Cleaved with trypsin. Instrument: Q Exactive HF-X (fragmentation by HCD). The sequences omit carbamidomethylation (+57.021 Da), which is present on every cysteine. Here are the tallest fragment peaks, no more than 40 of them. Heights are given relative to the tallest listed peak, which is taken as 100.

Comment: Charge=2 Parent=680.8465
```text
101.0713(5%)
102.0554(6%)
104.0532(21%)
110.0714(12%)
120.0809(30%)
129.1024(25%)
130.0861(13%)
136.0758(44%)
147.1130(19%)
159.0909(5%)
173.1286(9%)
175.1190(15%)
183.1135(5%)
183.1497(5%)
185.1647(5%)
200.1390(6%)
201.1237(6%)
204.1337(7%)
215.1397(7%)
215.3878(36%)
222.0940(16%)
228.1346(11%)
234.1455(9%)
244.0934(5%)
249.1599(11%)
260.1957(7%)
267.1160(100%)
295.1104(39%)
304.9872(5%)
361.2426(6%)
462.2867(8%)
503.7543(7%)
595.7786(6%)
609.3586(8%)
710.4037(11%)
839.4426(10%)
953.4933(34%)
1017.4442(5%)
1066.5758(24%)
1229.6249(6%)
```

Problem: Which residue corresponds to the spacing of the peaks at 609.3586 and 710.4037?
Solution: The step is 101.0451; threonine (T) has residue mass 101.0477 and matches it.

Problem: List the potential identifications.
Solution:
1. MYLNETFTTLK, probability 99%

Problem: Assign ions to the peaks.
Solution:
m/z 102.06: imm E
m/z 104.05: imm M
m/z 120.08: imm F
m/z 129.10: y1-H2O
m/z 130.09: y1-NH3
m/z 136.08: imm Y
m/z 147.11: y1
m/z 200.14: int LN-CO
m/z 215.14: int TL
m/z 228.13: int LN
m/z 244.09: int NE
m/z 260.20: y2
m/z 267.12: a2
m/z 295.11: b2
m/z 361.24: y3
m/z 462.29: y4
m/z 609.36: y5
m/z 710.40: y6
m/z 839.44: y7
m/z 953.49: y8
m/z 1066.58: y9
m/z 1229.62: y10